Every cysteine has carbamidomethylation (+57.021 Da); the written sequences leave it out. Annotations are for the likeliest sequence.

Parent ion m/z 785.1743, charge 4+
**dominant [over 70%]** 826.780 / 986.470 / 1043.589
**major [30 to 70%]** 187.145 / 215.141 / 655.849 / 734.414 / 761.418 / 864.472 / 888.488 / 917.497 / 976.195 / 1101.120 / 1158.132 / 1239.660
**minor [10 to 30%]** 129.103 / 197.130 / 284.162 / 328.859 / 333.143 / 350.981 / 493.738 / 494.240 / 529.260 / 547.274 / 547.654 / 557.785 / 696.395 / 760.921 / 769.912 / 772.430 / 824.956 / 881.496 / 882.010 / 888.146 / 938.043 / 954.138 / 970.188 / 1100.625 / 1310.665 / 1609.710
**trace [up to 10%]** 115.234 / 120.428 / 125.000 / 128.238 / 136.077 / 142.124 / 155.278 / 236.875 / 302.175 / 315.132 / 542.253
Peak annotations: imm Y = 136.077 | a2 = 187.145 | b2-H2O = 197.130 | b2 = 215.141 | b3-H2O = 284.162 | b3 = 302.175 | int SSSA = 333.143 | y8++ = 493.738 | y8++ isotope = 494.240 | b6-H2O = 529.260 | b6 = 547.274 | y9++ = 557.785 | y11++ = 655.849 | y13++ = 760.921 | y13++ isotope = 761.418 | y20+++ = 772.430 | y14++ = 824.956 | y21+++ = 826.780 | y22+++ = 864.472 | y15++ = 881.496 | y23+++ = 888.146 | y23+++ isotope = 888.488 | y16++ = 938.043 | y8 = 986.470 | y18++ = 1043.589 | y19++ = 1100.625 | y20++ = 1158.132 | y21++ = 1239.660 | y11 = 1310.665
Sequence: ITSSSAIYDNPNLIKPIPVKPSENQQQR (0.99)
Formula: C137H225N39O45 | Calculated mass: 3136.6517 Da | Share of listed intensity explained: 71% | Bonds covered: 15 of 27 | Taxon: Homo sapiens | Observed mass: 3136.668 Da | Residues the ladder does not order: I1-T2, P11-N12, P16-I17, P18-V19, P21-R28

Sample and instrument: The sample comes from Homo sapiens. Enzymatic digestion was performed using trypsin. Peptides were fragmented with HCD.